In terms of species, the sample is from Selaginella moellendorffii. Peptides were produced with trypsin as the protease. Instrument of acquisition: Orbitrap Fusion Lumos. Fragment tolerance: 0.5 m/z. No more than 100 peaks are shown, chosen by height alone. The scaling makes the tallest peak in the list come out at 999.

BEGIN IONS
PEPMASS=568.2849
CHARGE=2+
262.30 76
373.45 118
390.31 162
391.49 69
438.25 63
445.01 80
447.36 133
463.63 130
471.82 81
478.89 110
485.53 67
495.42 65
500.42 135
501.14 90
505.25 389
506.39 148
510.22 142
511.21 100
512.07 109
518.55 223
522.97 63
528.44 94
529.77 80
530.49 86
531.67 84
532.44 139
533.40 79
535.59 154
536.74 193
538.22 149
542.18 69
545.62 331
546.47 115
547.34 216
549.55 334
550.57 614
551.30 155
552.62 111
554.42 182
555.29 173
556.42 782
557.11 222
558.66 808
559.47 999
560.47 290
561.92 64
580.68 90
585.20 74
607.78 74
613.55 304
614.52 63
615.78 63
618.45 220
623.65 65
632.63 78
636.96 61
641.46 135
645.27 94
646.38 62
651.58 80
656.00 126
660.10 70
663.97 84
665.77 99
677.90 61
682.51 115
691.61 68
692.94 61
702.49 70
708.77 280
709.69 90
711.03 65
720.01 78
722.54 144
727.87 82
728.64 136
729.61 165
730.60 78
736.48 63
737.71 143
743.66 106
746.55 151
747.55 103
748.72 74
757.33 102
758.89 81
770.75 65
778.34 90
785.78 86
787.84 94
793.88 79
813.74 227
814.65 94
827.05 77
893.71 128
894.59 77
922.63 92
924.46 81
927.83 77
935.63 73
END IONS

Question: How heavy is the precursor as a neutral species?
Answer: 1134.555 Da, where the mass equals 2 times (m/z − 1.00728).

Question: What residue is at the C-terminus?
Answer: Lysine [K].

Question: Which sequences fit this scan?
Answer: {"ELFQIDQDK": "99%"}

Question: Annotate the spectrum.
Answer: [(262.30, "y2"), (390.31, "y3 or b3"), (500.42, "b4-18"), (505.25, "y4"), (506.39, "y4 isotope"), (559.47, "precursor-18^2"), (613.55, "b5-18"), (618.45, "y5"), (746.55, "y6 or b6"), (893.71, "y7"), (894.59, "y7 isotope")]

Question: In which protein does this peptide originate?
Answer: Pyruvate, phosphate dikinase regulatory protein, chloroplastic (SELMODRAFT_120503, D8SMD8), residues 278 to 286 (other genes whose proteins hold it: 1).

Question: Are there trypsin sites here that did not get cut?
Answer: Missed cleavages: none.